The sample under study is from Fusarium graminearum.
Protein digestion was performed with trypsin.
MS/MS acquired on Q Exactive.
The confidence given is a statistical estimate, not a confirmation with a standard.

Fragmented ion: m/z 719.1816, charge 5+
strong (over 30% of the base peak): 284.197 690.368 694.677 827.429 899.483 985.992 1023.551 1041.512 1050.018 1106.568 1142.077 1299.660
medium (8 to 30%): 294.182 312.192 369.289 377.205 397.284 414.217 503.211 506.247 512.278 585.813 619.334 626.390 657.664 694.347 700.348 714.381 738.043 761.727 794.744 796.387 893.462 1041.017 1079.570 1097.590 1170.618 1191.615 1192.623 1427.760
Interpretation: VAIITQGTDPTLVAIQGEDEIKEFPVHAIETEK, high
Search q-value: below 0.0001 | Source protein: adenosine kinase (FUG_LOCUS245057, A0A4U9ETQ3) | Location: 339-371 | Organism: Gibberella zeae | Observed mass: 3590.872 Da | Order taken from the database: V1-I3, T5-Q6, G7-D9, P10-T11, G17-I21, P25-V26, T31-K33
Peak identities:
mz,ion
377.21,y3 +TEK
506.25,y4 +E
619.33,y5 +I
690.37,y6 +A
827.43,y7 +H
414.22,y7++
1023.55,y9 +PV
512.28,y9++
1170.62,y10 +F
585.81,y10++
1299.66,y11 +E
1427.76,y12 +K
714.38,y12++
985.99,y17++
657.66,y17+++
1050.02,y18++ +Q
700.35,y18+++
1106.57,y19++ +I
738.04,y19+++
1142.08,y20++ +A
761.73,y20+++
1191.62,y21++ +V
794.74,y21+++
284.20,b3 +VAI
397.28,b4 +I
626.39,b6 +TQ
899.48,b9 +GTD
1097.59,b11 +PT
1041.02,y18-H2O++
1041.51,y18-NH3++
1079.57,b11-H2O
369.29,a4
294.18,int PTL-H2O
312.19,int PTL